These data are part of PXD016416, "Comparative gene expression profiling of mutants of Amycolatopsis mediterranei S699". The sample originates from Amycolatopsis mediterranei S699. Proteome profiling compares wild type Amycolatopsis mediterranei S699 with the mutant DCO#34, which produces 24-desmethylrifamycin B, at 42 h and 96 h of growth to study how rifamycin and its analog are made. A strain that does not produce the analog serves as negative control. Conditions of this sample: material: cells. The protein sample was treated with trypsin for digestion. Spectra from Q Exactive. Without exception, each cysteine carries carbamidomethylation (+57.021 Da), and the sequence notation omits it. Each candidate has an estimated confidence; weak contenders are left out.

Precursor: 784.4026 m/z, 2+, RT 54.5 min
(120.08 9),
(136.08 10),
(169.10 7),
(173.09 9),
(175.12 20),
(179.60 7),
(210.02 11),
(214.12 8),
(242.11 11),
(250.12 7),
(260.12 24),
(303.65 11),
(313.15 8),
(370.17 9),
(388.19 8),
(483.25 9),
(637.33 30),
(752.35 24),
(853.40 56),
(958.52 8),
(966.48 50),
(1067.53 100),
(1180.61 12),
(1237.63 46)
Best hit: TGTAGLTLTDSVFER [99%]
PTMs: none
Mass error: +1.1 ppm
Bonds covered: 9 of 14
Species: Amycolatopsis mediterranei
Residues the ladder does not order: T1-T3, S11-E14
Fragment assignments:
120.08  Imm-F
173.09  int TA
175.12  y1
242.11  b3-H2O
260.12  b3
313.15  b4-H2O
370.17  b5-H2O
388.19  b5
483.25  b6-H2O
637.33  y5
752.35  y6
853.40  y7
966.48  y8
1067.53  y9
1180.61  y10
1237.63  y11